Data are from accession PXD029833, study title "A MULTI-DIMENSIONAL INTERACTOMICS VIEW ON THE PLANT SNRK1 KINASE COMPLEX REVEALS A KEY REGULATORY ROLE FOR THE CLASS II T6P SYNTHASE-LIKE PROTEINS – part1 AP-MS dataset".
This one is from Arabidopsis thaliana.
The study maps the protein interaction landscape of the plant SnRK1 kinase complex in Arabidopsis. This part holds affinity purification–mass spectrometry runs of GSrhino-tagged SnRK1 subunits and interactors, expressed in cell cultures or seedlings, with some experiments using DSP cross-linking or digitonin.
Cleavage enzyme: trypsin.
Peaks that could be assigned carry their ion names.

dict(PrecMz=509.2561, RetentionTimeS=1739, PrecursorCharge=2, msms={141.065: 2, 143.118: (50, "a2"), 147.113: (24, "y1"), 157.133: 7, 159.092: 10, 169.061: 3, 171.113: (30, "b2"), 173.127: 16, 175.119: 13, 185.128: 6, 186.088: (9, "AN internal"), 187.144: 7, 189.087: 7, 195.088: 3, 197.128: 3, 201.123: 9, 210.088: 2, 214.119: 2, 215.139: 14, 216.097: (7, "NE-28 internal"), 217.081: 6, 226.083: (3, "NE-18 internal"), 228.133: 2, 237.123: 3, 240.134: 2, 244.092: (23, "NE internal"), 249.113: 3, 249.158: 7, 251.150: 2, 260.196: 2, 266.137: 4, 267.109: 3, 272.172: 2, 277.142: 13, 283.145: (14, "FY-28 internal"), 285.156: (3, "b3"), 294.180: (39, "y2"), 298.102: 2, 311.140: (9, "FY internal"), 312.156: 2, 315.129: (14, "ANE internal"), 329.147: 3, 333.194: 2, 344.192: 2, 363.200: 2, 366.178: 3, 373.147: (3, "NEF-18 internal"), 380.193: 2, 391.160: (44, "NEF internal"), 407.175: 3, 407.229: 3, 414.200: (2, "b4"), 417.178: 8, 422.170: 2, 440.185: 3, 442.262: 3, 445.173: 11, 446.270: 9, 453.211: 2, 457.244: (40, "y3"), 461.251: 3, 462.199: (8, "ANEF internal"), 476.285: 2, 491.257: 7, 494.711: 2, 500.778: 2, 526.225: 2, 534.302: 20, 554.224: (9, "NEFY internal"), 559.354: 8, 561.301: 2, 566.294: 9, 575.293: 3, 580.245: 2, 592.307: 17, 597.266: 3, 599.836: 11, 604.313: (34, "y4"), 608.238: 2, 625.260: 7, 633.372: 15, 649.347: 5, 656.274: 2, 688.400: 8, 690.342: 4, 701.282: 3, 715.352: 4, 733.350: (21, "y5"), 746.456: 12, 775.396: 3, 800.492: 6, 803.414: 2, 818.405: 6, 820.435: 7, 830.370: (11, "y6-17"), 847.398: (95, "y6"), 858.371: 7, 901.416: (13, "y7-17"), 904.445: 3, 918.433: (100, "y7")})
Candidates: {"VANEFYFK": "almost certain, 99%"}
Modified residues: none | Elemental formula: C50H68N10O13 | Calculated monoisotopic mass: 1016.4967 Da | Bonds covered: 7 of 7 | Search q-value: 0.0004 | Measured neutral mass: 1016.498 Da | Order not shown by the fragments: none